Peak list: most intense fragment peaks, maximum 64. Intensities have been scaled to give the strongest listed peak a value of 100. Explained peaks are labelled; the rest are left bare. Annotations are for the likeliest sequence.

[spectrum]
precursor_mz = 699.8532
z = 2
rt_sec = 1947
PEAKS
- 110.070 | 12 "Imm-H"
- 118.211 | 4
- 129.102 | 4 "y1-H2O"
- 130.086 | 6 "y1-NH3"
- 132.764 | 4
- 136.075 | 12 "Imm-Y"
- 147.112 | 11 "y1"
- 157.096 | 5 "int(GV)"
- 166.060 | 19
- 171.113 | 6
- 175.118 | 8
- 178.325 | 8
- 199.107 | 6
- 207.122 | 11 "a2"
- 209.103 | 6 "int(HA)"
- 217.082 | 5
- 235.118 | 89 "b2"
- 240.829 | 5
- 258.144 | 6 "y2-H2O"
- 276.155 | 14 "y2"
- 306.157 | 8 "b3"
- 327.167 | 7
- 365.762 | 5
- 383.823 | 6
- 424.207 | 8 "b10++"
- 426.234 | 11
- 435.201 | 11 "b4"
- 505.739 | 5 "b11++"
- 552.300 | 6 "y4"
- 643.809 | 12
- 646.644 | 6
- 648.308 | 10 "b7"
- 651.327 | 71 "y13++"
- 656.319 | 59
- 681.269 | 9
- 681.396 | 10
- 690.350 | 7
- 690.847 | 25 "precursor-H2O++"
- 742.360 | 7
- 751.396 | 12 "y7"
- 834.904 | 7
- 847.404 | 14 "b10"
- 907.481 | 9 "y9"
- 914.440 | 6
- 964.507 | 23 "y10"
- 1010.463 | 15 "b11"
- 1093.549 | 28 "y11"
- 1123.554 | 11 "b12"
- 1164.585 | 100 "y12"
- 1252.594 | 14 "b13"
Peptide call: PHAEGGVGAAYIEK - 50%; or PHAEGGVGAAYLEK - 50%
Leucine and isoleucine cannot be told apart here.

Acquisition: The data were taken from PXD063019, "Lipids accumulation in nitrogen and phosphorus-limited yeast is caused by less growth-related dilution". The study covers Yarrowia lipolytica and Rhodotorula toruloides. Recorded for this sample: strain: IFO0880; material: cells; method: label-free data-dependent acquisition, Orbitrap Fusion Lumos. Enzyme: trypsin. Tandem mass spectra were obtained by HCD.